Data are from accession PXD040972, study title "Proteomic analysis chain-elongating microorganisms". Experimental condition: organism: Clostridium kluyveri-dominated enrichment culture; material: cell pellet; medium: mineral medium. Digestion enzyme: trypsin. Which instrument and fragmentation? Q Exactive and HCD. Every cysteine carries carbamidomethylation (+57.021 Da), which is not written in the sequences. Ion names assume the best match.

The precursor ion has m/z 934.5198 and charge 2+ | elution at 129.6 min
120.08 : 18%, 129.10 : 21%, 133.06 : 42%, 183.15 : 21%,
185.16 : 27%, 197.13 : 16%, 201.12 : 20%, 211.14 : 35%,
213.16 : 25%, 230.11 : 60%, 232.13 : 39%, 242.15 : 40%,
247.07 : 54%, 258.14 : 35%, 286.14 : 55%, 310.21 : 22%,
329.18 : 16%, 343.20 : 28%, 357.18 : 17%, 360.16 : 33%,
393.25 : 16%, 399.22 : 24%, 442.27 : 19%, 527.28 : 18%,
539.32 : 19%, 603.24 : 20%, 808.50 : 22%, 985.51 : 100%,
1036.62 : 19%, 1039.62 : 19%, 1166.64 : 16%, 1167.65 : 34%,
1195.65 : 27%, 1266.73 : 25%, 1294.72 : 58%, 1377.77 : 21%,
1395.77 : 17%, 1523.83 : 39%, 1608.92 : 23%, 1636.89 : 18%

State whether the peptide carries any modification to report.
No modifications to list.

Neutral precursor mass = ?
Applying (m/z − 1.00728) × 2 yields 1867.025 Da.

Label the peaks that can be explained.
y1 +N 133.06 | y2 +V 232.13 | y9 1039.62 | b2 +MD 247.07 | b3 +I 360.16 | b5 +QD 603.24 | b8 +LLR 985.51 | b10 +PI 1195.65 | b11 +V 1294.72 | b12 +T 1395.77 | b13 +Q 1523.83 | b12-18 1377.77 | a11 1266.73 | PI-28 internal 183.15 | IV-28 internal 185.16 | VT internal 201.12 | PI internal 211.14 | IV internal 213.16 | TQ internal 230.11 | IQ internal 242.15 | PIV internal 310.21 | VTQ internal 329.18 | TQI internal 343.20 | DIQ internal 357.18 | IVTQ internal 442.27 | PIVTQ internal 539.32

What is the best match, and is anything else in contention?
MDIQDLLRPIVTQIVN, 99%

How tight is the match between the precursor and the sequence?
We calculate m/z 934.5191, so the error is +0.7 ppm.

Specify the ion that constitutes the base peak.
The ion observed at m/z 985.51 is b8. It represents the first 8 residues (MDIQDLLR), charge 1+.

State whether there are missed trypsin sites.
The peptide contains none.